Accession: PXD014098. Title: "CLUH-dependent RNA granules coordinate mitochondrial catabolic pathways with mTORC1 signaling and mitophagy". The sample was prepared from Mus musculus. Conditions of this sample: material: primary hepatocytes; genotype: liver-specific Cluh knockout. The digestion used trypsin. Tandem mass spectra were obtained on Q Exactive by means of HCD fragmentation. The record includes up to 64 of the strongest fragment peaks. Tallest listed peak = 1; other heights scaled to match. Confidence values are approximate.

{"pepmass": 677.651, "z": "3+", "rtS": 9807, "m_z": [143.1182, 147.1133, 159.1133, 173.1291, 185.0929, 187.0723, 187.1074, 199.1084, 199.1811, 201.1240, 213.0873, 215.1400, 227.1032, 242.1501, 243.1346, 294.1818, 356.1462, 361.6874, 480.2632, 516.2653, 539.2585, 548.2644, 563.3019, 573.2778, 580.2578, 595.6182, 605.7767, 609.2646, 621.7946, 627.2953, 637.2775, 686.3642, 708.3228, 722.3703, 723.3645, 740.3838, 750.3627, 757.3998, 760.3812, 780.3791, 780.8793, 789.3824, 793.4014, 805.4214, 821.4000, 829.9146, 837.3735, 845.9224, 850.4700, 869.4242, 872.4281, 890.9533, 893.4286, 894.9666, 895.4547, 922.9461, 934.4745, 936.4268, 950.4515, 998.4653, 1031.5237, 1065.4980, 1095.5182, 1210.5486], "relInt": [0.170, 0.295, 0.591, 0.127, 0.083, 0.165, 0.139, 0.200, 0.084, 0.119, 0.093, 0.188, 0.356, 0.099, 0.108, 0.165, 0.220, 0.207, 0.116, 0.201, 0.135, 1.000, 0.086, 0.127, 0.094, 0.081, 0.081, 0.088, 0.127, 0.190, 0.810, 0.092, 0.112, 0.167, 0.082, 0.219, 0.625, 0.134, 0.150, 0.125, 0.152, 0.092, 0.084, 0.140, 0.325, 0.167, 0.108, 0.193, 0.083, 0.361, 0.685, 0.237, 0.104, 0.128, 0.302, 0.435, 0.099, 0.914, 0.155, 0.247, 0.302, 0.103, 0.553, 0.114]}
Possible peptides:
1. M[+15.9949]REFGIADPEEIM[+15.9949]WFK | 99%
Modified residues: oxidation on M1 and oxidation on M13 | Elemental formula: C92H135N21O27S2 | Share of listed intensity explained: 69% | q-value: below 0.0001 | Neutral mass: 2029.931 Da | Order taken from the database: M1-F4
Fragment annotation: 147.1133 = y1+, 185.0929 = internal DP-CO, 187.0723 = internal AD, 199.1084 = internal PE-CO, 213.0873 = internal DP, 215.1400 = internal EI-CO, 227.1032 = internal PE, 242.1501 = internal GIA, 243.1346 = internal EI, 294.1818 = y2+, 356.1462 = internal PEE, 480.2632 = y3+, 516.2653 = y8-CH4SO++, 539.2585 = y8-H2O++, 548.2644 = y8++, 563.3019 = y4-CH4SO+, 573.2778 = b5-CH4SO+, 580.2578 = b4+, 605.7767 = y9++, 627.2953 = y4+, 637.2775 = b5+, 686.3642 = b6-CH4SO+, 722.3703 = a6+, 740.3838 = y5+, 750.3627 = b6+, 757.3998 = b7-CH4SO+, 793.4014 = a7+, 805.4214 = y6-CH4SO+, 821.4000 = b7+, 869.4242 = y6+, 872.4281 = b8-CH4SO+, 934.4745 = y7-CH4SO+, 936.4268 = b8+, 998.4653 = y7+, 1031.5237 = y8-CH4SO+, 1095.5182 = y8+, 1210.5486 = y9+